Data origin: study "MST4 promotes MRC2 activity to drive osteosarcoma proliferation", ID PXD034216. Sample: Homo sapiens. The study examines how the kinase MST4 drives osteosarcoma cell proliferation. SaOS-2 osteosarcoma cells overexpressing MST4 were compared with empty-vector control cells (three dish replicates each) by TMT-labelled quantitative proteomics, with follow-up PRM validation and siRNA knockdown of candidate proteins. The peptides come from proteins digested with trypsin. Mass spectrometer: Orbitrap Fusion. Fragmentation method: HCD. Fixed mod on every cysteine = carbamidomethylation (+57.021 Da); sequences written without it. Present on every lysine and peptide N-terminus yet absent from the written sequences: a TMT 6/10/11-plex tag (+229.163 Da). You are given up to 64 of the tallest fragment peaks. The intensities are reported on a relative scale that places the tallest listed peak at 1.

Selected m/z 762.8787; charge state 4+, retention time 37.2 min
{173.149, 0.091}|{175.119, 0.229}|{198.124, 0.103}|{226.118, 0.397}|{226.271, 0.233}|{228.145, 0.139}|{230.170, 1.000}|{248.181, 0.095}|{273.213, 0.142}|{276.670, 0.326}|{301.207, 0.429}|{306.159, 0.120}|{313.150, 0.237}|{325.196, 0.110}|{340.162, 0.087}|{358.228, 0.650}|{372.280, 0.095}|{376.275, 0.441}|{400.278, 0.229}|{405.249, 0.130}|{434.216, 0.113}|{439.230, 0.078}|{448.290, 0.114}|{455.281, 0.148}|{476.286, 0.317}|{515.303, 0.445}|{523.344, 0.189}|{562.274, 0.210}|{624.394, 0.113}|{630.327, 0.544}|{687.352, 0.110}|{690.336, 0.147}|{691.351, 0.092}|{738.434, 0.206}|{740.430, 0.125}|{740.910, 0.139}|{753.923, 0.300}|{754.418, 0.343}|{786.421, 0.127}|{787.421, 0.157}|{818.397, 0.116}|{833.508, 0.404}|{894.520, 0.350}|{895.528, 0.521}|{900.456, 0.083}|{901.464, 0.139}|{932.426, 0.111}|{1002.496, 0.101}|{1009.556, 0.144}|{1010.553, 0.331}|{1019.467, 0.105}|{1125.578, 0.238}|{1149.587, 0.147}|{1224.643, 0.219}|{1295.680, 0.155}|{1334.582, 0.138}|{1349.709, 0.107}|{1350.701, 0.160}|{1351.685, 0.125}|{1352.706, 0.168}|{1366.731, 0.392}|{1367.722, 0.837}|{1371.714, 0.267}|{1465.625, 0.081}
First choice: QPPPLAPQSPQGGVMGGSNSNQQQQMR
Chance of being right: 0.99
Close rivals: n/a
PTMs: only the fixed ones | Calculated mass: 3047.4868 Da | Mass error: -0.4 ppm | Matched intensity: 24% | Bond coverage: 13 of 26 | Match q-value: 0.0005 | Protein: Transcriptional coactivator YAP1 (YAP1, P46937) | Protein's organism: Homo sapiens
What each peak is: [(175.119, "y1"), (230.170, "intact tag"), (306.159, "y2"), (358.228, "b1"), (434.216, "y3"), (455.281, "b2"), (562.274, "y4"), (690.336, "y5"), (818.397, "y6"), (833.508, "b6"), (932.426, "y7"), (1019.467, "y8"), (1334.582, "y12"), (1465.625, "y13")]